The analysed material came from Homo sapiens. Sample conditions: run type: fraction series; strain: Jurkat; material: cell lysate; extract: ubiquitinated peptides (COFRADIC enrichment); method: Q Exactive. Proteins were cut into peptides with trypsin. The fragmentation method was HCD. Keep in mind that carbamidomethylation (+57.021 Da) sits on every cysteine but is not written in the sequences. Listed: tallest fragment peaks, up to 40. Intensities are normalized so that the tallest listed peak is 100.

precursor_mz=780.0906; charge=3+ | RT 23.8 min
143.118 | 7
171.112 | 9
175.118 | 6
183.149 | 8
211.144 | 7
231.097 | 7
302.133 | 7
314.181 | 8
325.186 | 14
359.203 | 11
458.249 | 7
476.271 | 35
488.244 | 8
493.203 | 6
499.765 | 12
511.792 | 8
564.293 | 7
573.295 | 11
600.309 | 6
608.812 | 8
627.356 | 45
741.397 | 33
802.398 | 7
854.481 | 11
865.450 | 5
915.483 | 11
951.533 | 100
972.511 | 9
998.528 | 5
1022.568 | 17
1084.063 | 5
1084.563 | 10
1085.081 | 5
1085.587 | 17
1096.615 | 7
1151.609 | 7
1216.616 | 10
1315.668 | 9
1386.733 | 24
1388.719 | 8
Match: VAPDEHPILLTEAPLNPKIN[Deamidated]R
How sure: low, 50%
Alternatives: VAPDEHPILLTEAPLN[Deamidated]PKINR - very low, 25%; VAPDEHPILLTEAPLNPKINR at M+1 - very low, 10%; none of these - very low, 15%
Protein match: Beta-actin-like protein 2 (ACTBL2, Q562R1); Species: Homo sapiens; Neutral mass: 2337.250 Da
Peak assignments (first sequence): 627.356 = y11++ | 1386.733 = b13+ | 1085.587 = b10+ | 325.186 = internal-PLN | 972.511 = b9+ | 1315.668 = b12+ | 171.112 = b2+ | 302.133 = internal-TEA | 143.118 = a2+ | 175.118 = y1+